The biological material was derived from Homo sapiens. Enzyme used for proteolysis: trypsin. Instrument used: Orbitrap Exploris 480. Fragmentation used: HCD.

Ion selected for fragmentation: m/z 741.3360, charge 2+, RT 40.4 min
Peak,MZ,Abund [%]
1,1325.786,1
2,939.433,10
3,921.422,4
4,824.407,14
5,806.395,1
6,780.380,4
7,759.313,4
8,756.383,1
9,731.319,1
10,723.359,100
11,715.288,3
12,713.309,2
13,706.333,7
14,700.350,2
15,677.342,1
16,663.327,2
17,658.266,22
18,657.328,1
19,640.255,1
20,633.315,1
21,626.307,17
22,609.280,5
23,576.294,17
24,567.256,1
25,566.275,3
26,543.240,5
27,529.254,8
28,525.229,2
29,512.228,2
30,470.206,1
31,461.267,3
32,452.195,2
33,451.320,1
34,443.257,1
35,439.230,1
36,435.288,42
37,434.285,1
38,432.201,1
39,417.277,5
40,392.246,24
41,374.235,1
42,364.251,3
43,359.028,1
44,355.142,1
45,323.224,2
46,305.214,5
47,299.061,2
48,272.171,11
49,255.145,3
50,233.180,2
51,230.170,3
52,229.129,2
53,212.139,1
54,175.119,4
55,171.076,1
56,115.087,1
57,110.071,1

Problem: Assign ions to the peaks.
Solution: 175.119 y1 +R, 272.171 y2 +P, 432.201 y3 +C[+57.0215], 529.254 y4 +P, 626.307 y5 +P, 723.359 y6 +P, 824.407 y7 +T, 939.433 y8 +D, 392.246 b1 +[+304.2071]-S, 543.240 b2 +C[+47.9847], 658.266 b3 +D, 759.313 b4 +T, 255.145 y2-NH3, 512.228 y4-NH3, 609.280 y5-NH3, 706.333 y6-NH3, 806.395 y7-H2O, 921.422 y8-H2O, 525.229 b2-H2O, 640.255 b3-H2O, 364.251 a1, 731.319 a4, 355.142 internal PPC[+57.0215], 452.195 internal PPPC[+57.0215], 305.214 whole tag

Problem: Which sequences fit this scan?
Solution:
* [+304.2071]-SC[+47.9847]DTPPPC[+57.0215]PR - good, 90%

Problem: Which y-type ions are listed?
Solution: y1, y2, y3, y4, y5, y6, y7 and y8.

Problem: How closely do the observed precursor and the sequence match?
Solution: m/z calculated: 741.3378. Resulting error: -2.5 ppm.

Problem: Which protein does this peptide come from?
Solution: Immunoglobulin heavy constant gamma 3 (IGHG3, P01860), residues 119 to 128.